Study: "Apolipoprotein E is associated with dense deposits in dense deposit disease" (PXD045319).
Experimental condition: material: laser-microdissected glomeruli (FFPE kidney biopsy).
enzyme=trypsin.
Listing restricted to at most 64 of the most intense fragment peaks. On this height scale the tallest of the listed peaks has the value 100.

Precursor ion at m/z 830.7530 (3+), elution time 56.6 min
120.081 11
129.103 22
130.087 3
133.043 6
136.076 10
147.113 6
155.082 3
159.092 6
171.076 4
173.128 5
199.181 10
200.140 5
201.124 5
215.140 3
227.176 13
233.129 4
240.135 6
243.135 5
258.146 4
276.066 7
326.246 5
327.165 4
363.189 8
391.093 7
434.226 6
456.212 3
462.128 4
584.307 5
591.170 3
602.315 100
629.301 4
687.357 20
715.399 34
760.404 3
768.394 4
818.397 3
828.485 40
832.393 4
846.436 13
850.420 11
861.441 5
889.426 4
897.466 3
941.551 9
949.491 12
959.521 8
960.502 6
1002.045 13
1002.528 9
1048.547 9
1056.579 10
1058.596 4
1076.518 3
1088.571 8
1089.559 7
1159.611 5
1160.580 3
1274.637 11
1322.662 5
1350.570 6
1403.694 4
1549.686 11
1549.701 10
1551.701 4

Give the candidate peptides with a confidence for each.
AKPYEGSILEADC(cam)DILIPAASEK [secure]

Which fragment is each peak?
y1-H2O = 129.103, y1-NH3 = 130.087, immonium C(cam) = 133.043, immonium Y = 136.076, y1 = 147.113, SI-CO internal = 173.128, IL-CO internal = 199.181, b2 = 200.140, SI internal = 201.124, LE-CO internal = 215.140, IL internal = 227.176, PAA internal = 240.135, LE internal = 243.135, y2-H2O = 258.146, DC(cam) internal = 276.066, PAAS internal = 327.165, y3 = 363.189, DC(cam)D internal = 391.093, y4 = 434.226, PAASE internal = 456.212, ADC(cam)D internal = 462.128, y6-H2O = 584.307, y6 = 602.315, b6-NH3 = 629.301, y7 = 715.399, y8 = 828.485, b8 = 846.436, b9 = 959.521, b10 = 1088.571, b11 = 1159.611, b12 = 1274.637, b14 = 1549.686

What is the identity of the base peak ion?
The m/z 602.315 peak is y6, meaning the last 6 residues (PAASEK), charge 1+.

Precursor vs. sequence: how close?
Error +0.5 ppm vs. calculated m/z 830.7526.

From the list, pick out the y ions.
y1, y3, y4, y6, y7 and y8.

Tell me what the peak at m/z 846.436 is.
For m/z 846.436, the assignment is b8: the first 8 residues (AKPYEGSI), charge 1+.